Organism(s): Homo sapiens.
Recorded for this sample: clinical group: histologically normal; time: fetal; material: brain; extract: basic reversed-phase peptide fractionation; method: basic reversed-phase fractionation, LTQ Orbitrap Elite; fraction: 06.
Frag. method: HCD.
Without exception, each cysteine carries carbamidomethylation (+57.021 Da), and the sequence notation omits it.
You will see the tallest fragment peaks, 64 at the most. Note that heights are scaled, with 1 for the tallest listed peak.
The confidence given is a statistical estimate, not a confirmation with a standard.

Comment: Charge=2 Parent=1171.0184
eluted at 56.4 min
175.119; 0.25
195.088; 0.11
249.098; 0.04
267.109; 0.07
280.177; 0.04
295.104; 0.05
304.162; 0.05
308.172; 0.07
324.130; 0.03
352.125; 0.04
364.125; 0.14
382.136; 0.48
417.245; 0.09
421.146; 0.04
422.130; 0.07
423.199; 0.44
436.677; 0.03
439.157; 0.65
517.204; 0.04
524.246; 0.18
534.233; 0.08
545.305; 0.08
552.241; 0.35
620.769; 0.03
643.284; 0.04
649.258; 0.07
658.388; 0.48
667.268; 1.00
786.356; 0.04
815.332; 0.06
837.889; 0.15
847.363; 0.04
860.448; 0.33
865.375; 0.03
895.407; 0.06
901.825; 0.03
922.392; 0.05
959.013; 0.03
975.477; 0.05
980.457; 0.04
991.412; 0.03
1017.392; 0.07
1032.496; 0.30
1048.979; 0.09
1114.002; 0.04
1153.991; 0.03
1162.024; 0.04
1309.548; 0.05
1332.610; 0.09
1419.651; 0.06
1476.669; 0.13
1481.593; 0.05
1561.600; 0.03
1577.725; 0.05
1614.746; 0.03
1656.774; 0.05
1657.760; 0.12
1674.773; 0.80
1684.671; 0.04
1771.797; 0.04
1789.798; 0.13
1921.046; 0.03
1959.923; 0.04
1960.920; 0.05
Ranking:
#1 DEHGIDPTGSYHGDSDLQLER, firm, 99%
Modified residues: none | Molecular formula: C97H145N29O39 | Theoretical neutral mass: 2340.0254 Da | Cleavages seen: 17 of 20 | Neutral mass: 2340.022 Da | Order not fixed by the main ion series: D1-E2, Y11-H12, S15-D16
Fragment matches:
175.119; 0.25 <y(1)>
195.088; 0.11 <internal HG>
249.098; 0.04 <internal EH-18>
267.109; 0.07 <internal EH>
280.177; 0.04 <unassigned>
295.104; 0.05 <unassigned>
304.162; 0.05 <y(2)>
308.172; 0.07 <internal HGI>
324.130; 0.03 <internal EHG>
352.125; 0.04 <unassigned>
364.125; 0.14 <b(3)-18>
382.136; 0.48 <b(3)>
417.245; 0.09 <y(3)>
421.146; 0.04 <b(4)-18>
422.130; 0.07 <unassigned>
423.199; 0.44 <internal HGID>
436.677; 0.03 <unassigned>
439.157; 0.65 <b(4)>
517.204; 0.04 <unassigned>
524.246; 0.18 <a(5)>
534.233; 0.08 <b(5)-18>
545.305; 0.08 <y(4)>
552.241; 0.35 <b(5)>
620.769; 0.03 <unassigned>
643.284; 0.04 <internal PTGSYH>
649.258; 0.07 <b(6)-18>
658.388; 0.48 <y(5)>
667.268; 1.00 <b(6)>
786.356; 0.04 <unassigned>
815.332; 0.06 <unassigned>
837.889; 0.15 <y(15)^2+>
847.363; 0.04 <b(8)-18>
860.448; 0.33 <y(7)>
865.375; 0.03 <b(8)>
895.407; 0.06 <y(16)^2+>
901.825; 0.03 <unassigned>
922.392; 0.05 <b(9)>
959.013; 0.03 <unassigned>
975.477; 0.05 <y(8)>
980.457; 0.04 <y(18)^2+>
991.412; 0.03 <b(10)-18>
1017.392; 0.07 <unassigned>
1032.496; 0.30 <y(9)>
1048.979; 0.09 <y(19)^2+>
1114.002; 0.04 <unassigned>
1153.991; 0.03 <unassigned>
1162.024; 0.04 <parent-18^2+>
1309.548; 0.05 <b(12)>
1332.610; 0.09 <y(11)>
1419.651; 0.06 <y(12)>
1476.669; 0.13 <y(13)>
1481.593; 0.05 <b(14)>
1561.600; 0.03 <unassigned>
1577.725; 0.05 <y(14)>
1614.746; 0.03 <unassigned>
1656.774; 0.05 <y(15)-18>
1657.760; 0.12 <y(15)-17>
1674.773; 0.80 <y(15)>
1684.671; 0.04 <unassigned>
1771.797; 0.04 <y(16)-18>
1789.798; 0.13 <y(16)>
1921.046; 0.03 <unassigned>
1959.923; 0.04 <unassigned>
1960.920; 0.05 <unassigned>